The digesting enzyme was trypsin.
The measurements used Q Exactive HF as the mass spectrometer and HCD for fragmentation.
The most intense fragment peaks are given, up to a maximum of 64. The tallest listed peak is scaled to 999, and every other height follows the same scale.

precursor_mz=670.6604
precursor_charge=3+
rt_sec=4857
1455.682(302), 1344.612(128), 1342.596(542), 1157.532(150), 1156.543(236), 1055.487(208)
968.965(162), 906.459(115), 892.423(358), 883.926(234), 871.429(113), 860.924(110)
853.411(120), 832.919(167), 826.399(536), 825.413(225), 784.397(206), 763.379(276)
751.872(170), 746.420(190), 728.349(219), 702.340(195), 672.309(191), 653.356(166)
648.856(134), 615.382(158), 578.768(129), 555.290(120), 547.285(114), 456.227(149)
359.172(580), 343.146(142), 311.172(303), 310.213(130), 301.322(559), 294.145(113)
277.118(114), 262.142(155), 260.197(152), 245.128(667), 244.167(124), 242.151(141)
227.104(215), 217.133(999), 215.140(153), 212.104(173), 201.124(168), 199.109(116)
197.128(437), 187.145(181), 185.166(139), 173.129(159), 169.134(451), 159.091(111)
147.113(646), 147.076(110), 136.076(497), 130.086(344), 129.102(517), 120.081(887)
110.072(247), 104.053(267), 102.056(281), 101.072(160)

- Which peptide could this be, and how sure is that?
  {"PFNPVLGETYECIREDK": "high"}

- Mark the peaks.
  147.113	y1
262.142	y2
547.285	y4
763.379	y6
892.423	y7
1055.487	y8
1156.543	y9
578.768	y9++
1342.596	y11
1455.682	y12
728.349	y12++
826.399	y14++
245.128	b2
359.172	b3
456.227	b4
555.290	b5
129.102	y1-H2O
130.086	y1-NH3
217.133	a2
169.134	int. PV-CO
197.128	int. PV
212.104	int. NP
310.213	int. PVL
311.172	int. NPV
102.056	immonium E
120.081	immonium F
136.076	immonium Y